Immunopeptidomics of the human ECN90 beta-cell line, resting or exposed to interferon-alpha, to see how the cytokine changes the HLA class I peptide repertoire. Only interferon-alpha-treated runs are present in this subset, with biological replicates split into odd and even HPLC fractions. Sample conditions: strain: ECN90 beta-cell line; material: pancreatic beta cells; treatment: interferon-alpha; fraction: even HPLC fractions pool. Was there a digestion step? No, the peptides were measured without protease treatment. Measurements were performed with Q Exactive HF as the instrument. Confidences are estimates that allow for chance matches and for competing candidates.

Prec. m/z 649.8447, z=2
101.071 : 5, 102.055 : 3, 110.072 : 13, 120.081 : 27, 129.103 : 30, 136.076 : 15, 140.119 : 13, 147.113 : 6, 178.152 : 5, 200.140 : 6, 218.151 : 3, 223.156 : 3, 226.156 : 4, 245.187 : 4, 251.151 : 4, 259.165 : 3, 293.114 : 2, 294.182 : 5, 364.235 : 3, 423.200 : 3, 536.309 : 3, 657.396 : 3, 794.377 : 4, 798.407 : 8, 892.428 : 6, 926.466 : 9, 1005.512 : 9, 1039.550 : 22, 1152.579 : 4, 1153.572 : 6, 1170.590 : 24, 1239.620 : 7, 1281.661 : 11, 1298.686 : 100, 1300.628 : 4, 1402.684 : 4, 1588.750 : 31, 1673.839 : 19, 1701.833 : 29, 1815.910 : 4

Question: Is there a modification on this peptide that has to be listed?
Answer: Modifications to report: none.

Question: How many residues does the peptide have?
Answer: It has 10 residues.

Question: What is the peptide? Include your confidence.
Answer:
1) KMLQFDELFK: 0.99

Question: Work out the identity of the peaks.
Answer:
- 1298.686: prec
- 129.103: y1-H2O
- 120.081: imm F
- 1170.590: y9
- 1039.550: y8
- 1005.512: b8
- 926.466: y7
- 798.407: y6
- 892.428: b7
- 1153.572: y9-NH3
- 147.113: y1
- 294.182: y2
- 101.071: imm Q
- 1152.579: b9
- 536.309: y4
- 102.055: imm E

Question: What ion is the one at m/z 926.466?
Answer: At m/z 926.466 the ion is y7, which denotes the last 7 residues (QFDELFK), charge 1+.